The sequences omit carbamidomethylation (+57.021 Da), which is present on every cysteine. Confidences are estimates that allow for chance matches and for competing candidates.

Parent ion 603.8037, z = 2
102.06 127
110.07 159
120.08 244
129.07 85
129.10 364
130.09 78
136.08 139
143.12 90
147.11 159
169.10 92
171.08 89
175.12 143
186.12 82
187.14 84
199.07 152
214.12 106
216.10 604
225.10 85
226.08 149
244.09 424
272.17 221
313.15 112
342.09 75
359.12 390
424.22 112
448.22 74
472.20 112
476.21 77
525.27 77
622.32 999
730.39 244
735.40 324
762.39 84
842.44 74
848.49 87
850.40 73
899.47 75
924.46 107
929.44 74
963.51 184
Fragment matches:
m/z 102.06: immonium E
m/z 129.10: y1-H2O
m/z 130.09: y1-NH3
m/z 136.08: immonium Y
m/z 147.11: y1
m/z 216.10: a2
m/z 226.08: b2-H2O
m/z 244.09: b2
m/z 313.15: PTN internal
m/z 342.09: b3-NH3
m/z 359.12: b3
m/z 424.22: y3
m/z 472.20: b4
m/z 476.21: PTNY internal
m/z 525.27: y4
m/z 622.32: y5
m/z 735.40: y6
m/z 848.49: y7
m/z 963.51: y8
Best candidate: NEDIIPTNYK - 99%
Modified residues: none | Error: +0.0 ppm | Matched intensity: 65% | Backbone bonds with an ion: 7 of 9 | Taxon: Mus musculus | Precursor neutral mass: 1205.593 Da | Order not fixed by the main ion series: N1-E2, N8-Y9

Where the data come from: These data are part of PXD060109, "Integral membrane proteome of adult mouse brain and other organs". The sample was sourced from Mus musculus. Experimental condition: genotype: wild type; material: kidney; extract: integral membrane fraction (carbonate-extracted); time: adult. Proteolytic enzyme: trypsin.